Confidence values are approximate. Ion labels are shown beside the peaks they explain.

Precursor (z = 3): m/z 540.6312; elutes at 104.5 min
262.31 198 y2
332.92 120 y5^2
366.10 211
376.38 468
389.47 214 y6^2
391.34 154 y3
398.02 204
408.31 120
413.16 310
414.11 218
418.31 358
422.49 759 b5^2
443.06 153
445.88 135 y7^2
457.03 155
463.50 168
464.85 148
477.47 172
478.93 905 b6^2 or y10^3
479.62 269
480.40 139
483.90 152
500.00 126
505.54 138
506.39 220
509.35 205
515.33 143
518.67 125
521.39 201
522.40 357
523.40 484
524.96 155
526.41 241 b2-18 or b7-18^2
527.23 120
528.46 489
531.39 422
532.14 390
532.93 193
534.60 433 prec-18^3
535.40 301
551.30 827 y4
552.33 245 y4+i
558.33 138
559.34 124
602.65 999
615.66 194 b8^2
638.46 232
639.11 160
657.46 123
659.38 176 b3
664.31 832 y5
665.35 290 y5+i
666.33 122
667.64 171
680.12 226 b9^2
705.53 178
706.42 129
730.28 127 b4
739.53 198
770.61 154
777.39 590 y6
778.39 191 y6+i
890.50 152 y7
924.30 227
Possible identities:
  WK[+229.1629]DALLLC[+57.0215]ESR, probability 99%
Calculated mass: 1618.8704 Da
Matched intensity: 41%
Bonds covered: 7 of 10
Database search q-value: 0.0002
Neutral mass: 1618.872 Da
Order not shown by the fragments: W1-D3, S10-R11

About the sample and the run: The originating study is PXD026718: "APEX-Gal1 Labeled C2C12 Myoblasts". The sample was sourced from Mus musculus. Recorded for this sample: strain: C2C12; material: myoblast cells; treatment: APEX-galectin-1 proximity labeling; extract: streptavidin enrichment of biotinylated proteins. The digest was prepared with trypsin. For these measurements the instrument was Orbitrap Fusion and fragmentation was done by CID. Low-resolution MS/MS; allow 0.5 m/z on fragment masses.